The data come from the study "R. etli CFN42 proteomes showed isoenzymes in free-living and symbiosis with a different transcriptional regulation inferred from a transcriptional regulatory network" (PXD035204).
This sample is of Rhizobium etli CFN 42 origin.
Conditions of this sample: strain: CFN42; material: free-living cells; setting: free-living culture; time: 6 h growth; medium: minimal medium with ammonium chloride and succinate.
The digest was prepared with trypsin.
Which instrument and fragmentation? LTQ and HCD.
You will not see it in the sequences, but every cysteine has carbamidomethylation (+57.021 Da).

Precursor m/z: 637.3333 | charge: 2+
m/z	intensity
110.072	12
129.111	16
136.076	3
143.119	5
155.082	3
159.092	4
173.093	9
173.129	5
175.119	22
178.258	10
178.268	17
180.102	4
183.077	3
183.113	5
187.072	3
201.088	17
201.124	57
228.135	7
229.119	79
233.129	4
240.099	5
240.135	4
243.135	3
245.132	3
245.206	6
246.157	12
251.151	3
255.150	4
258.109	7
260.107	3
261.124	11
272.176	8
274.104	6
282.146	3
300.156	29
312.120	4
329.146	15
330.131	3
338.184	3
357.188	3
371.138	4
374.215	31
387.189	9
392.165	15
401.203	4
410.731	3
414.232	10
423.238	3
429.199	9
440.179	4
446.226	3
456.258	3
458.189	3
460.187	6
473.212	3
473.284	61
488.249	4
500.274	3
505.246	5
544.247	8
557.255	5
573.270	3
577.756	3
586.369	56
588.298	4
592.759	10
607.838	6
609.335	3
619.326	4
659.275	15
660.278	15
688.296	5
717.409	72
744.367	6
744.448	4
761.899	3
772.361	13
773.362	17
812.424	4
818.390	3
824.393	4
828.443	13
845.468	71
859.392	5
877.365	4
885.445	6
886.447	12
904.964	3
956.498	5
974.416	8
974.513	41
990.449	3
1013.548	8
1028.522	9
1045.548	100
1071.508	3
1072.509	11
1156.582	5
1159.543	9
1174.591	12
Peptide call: VEAEQMIVQAR (0.99)
Mods: none | Monoisotopic mass: 1272.6496 Da | Precursor mass error: +1.9 ppm | Intensity explained: 66% | Protein: Transcription termination/antitermination protein NusA (nusA, Q2KDZ3) | Location: 497-507 | Residues the ladder does not order: none
Fragment assignments:
- 173.093: EA-CO internal
- 175.119: y1
- 183.077: EA-H2O internal
- 201.088: EA internal
- 201.124: a2
- 228.135: VQ internal
- 229.119: b2
- 240.099: EQ-H2O internal
- 245.132: MI internal
- 246.157: y2
- 258.109: EQ internal
- 260.107: QM internal
- 282.146: b3-H2O
- 300.156: b3
- 312.120: EAE-H2O internal
- 329.146: AEQ internal
- 330.131: EAE internal
- 357.188: y3-NH3
- 374.215: y3
- 401.203: a4
- 423.238: y7(2+)
- 429.199: b4
- 456.258: y4-NH3
- 458.189: EAEQ internal
- 460.187: AEQM internal
- 473.284: y4
- 557.255: b5
- 586.369: y5
- 688.296: b6
- 717.409: y6
- 828.443: y7-NH3
- 845.468: y7
- 956.498: y8-H2O
- 974.513: y8
- 1045.548: y9
- 1156.582: y10-H2O
- 1174.591: y10